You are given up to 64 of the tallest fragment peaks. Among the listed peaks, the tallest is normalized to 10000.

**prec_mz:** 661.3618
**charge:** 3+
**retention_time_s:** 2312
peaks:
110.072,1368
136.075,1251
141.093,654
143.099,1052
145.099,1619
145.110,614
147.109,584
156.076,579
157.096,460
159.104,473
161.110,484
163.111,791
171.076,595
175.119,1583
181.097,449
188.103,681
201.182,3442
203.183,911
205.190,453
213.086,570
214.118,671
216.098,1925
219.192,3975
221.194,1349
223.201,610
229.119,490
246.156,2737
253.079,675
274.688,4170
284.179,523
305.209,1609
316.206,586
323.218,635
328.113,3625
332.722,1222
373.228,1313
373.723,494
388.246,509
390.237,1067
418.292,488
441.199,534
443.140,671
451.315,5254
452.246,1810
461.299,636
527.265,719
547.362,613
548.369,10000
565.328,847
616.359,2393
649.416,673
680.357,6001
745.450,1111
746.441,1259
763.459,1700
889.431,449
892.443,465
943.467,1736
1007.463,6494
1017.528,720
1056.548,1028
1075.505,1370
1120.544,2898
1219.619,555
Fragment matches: 451.315 y1; 548.369 y2; 274.688 y2++; 649.416 y3; 763.459 y4; 452.246 b1; 565.328 b2; 680.357 b3; 892.443 b5; 1007.463 b6; 1120.544 b7; 1219.619 b8; 316.206 y3-H2O++; 745.450 y4-H2O; 373.228 y4-H2O++; 373.723 y4-NH3++; 616.359 b3-CH4SO; 943.467 b6-CH4SO; 1056.548 b7-CH4SO; 188.103 NT-CO internal; 213.086 DP internal; 214.118 VN internal; 216.098 NT internal; 229.119 LD internal; 328.113 DPD internal; 441.199 LDPD internal; 443.140 DPDD internal; 305.209 whole tag
Ranked matches:
1) [+304.2054]-M[+15.9949]LDPDDLVNTPK[+304.2054] (prob. 0.99)
Molecular formula: C72[13C]14H144N20[15N]2O28S; Theoretical neutral mass: 1981.0652 Da; Precursor error: -0.8 ppm; Share of listed intensity explained: 62%; Protein: Putative alpha-actinin, sarcomeric isoform X2 (C7M84_004825, A0A423TJG5); Neutral mass: 1981.064 Da

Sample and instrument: Species sampled: Penaeus vannamei. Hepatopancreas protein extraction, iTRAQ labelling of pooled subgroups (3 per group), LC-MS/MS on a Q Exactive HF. Proteolysis was carried out with trypsin. The instrument used was Q Exactive HF.